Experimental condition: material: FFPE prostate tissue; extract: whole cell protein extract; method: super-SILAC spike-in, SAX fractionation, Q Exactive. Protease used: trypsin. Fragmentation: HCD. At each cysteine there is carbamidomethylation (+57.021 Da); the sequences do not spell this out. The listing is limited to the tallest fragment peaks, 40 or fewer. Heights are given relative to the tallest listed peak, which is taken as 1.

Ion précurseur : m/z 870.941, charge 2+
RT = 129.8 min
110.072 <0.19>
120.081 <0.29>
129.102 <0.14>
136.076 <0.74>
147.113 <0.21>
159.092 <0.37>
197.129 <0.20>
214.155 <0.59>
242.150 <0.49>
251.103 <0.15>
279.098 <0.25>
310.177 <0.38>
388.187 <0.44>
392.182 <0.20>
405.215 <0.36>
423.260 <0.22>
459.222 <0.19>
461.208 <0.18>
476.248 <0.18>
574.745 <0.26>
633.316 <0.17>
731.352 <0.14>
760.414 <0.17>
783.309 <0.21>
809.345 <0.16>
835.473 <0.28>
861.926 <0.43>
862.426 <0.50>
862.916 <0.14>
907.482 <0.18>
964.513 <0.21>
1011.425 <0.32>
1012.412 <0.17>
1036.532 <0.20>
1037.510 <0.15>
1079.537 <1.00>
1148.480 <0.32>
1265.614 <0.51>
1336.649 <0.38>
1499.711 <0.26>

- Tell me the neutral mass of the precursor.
  1739.867 Da = 2 × (m/z − 1.00728).

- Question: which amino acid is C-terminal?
  K (lysine).

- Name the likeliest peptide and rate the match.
  QLYAWN[Deamidated]EGNQIIYK
Posterior probability: 90%

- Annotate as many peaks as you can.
  - y9+, 1079.54
- imm. Y, 136.08
- a2+, 214.16
- y10+, 1265.61
- prec-NH3++, 862.43
- b2+, 242.15
- b3-NH3+, 388.19
- prec-H2O++, 861.93
- y2+, 310.18
- y11+, 1336.65
- imm. W, 159.09
- b3+, 405.22
- y7+, 835.47
- y12+, 1499.71
- y3+, 423.26
- y1+, 147.11
- y8+, 964.51
- b4-NH3+, 459.22
- b4+, 476.25
- y10++, 633.32
- y1-H2O+, 129.10

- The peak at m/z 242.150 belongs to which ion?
  The ion observed at m/z 242.150 is b2+. It represents the first 2 residues (QL), charge 1+.

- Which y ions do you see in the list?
  y1, y2, y3, y7, y8, y9, y10, y11 and y12.

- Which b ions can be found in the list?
  b2, b3 and b4.

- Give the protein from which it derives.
  Olfactomedin-like protein 1 (OLFML1, Q6UWY5), residues 379 to 392.